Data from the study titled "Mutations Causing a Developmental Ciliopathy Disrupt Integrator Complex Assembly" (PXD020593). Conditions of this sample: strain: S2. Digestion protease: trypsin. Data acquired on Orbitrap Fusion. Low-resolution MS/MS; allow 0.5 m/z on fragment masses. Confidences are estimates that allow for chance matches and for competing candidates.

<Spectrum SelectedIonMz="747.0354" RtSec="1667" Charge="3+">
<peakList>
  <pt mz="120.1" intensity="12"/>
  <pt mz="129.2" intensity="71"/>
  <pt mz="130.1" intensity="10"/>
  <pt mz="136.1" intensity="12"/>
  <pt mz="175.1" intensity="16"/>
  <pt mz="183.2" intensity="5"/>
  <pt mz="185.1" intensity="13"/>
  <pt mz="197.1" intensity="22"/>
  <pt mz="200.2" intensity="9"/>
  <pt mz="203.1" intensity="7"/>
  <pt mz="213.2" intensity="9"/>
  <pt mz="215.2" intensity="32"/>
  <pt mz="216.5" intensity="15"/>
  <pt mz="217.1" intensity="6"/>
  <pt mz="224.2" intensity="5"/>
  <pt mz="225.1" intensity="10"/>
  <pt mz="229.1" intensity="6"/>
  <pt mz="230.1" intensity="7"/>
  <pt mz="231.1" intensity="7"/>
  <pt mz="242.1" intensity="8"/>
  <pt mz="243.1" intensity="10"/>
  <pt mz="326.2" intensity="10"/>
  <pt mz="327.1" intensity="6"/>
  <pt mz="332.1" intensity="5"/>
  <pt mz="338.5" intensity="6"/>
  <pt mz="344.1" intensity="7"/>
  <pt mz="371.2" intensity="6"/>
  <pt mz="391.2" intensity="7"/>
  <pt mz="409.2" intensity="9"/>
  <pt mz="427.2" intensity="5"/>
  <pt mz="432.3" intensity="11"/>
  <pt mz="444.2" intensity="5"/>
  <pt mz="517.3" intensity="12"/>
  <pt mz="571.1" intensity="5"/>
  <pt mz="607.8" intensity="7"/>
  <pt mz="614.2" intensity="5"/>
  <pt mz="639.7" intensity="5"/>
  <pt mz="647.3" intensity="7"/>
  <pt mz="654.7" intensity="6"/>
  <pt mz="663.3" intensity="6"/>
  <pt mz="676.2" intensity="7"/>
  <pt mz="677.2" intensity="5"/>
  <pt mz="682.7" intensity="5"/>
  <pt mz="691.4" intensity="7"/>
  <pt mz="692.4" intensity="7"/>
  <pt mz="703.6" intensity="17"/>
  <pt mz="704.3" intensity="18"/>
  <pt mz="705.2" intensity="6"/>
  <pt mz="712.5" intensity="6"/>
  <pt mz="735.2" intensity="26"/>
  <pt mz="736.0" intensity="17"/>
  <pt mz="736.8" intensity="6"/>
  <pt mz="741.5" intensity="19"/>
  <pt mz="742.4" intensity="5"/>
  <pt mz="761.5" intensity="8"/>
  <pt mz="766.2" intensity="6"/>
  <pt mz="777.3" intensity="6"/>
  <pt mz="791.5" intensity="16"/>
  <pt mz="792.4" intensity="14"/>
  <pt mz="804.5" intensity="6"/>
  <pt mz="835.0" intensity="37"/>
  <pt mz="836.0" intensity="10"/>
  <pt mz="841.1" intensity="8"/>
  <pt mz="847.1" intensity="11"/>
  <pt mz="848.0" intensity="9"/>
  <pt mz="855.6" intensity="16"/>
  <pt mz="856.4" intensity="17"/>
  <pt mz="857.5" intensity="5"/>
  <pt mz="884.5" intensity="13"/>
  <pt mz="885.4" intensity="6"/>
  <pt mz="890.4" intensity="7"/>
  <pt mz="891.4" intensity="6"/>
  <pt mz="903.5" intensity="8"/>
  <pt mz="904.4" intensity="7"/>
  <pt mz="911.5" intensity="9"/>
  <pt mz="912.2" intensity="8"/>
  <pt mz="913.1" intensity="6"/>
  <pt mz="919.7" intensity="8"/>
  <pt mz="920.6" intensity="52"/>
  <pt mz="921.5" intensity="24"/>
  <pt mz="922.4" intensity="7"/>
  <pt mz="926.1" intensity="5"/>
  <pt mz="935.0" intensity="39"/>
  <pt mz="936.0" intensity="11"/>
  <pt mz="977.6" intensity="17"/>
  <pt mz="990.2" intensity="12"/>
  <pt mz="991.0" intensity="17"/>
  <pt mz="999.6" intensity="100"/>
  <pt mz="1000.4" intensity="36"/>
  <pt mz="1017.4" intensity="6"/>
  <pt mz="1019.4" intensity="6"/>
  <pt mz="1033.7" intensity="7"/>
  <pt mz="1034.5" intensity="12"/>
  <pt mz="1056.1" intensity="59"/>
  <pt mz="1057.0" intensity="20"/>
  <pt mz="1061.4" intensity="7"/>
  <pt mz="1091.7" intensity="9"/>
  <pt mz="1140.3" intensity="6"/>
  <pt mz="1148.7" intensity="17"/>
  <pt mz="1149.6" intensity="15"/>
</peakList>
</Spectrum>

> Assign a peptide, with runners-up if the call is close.
KIETVFDIMELEDEDRTR (prob. 99%)

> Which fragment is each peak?
y(1)	175.1
y(6)	791.5
y(7)	920.6
y(8)	1033.7
y(10)(2+)	647.3
y(11)(2+)	704.3
y(12)(2+)	761.5
y(13)(2+)	835.0
y(14)(2+)	884.5
y(15)(2+)	935.0
y(16)(2+)	999.6
y(17)(2+)	1056.1
b(2)	242.1
b(3)	371.2
b(14)(2+)	847.1
y(7)-17	903.5
y(3) or y(10)(3+)	432.3
parent-18(3+)	741.5
imm F	120.1
y(7) iso1	921.5